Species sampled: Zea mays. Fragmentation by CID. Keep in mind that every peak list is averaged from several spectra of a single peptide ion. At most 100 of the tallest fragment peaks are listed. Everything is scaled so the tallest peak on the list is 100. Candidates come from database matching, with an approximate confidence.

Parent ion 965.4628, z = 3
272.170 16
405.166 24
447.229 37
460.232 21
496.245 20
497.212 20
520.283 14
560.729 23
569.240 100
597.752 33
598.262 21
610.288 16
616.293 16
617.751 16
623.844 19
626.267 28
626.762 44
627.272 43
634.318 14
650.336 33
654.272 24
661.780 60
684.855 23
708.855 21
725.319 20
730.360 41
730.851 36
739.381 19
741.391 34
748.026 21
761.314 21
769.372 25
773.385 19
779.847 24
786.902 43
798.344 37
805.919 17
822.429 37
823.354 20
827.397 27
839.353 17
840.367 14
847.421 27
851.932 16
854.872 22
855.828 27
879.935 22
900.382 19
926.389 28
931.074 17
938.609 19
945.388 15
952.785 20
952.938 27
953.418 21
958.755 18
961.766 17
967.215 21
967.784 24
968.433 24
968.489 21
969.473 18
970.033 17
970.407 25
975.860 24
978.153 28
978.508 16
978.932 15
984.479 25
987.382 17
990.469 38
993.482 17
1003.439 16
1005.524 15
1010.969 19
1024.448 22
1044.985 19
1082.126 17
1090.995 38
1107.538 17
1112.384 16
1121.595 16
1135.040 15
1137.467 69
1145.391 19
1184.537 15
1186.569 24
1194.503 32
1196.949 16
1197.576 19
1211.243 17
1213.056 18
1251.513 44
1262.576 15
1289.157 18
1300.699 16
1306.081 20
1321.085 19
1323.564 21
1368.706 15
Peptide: AIAGAYSENLPVIC[Carbamidomethyl]IAGGPNSNDYGTNR (90%)
Modified residues: carbamidomethylation on C14; Theoretical neutral mass: 2893.3665 Da; Cleavages seen: 13 of 27; Stretches of unproven order: A1-S7, E8-L10, P11-V12, C14-I15, P19-N20, G25-R28
Fragment assignments: 569.240 y(10)++ | 1137.467 y(10) | 661.780 y(13)++ | 1251.513 y(12) | 990.469 b(10) | 447.229 y(4) | 798.344 y(15)++ | 597.752 y(11)++ | 1194.503 y(11) | 926.389 y(8) | 626.267 y(12)++ | 952.938 y(18)++ | 1186.569 b(12) | 560.729 y(10)-NH3++ | 854.872 y(16)++ | 598.262 y(11)++ M+1 | 725.319 y(6) | 839.353 y(7) | 610.288 y(5) | 616.293 b(7)-H2O | 617.751 y(12)-NH3++ | 634.318 b(7) | 840.367 y(7) M+1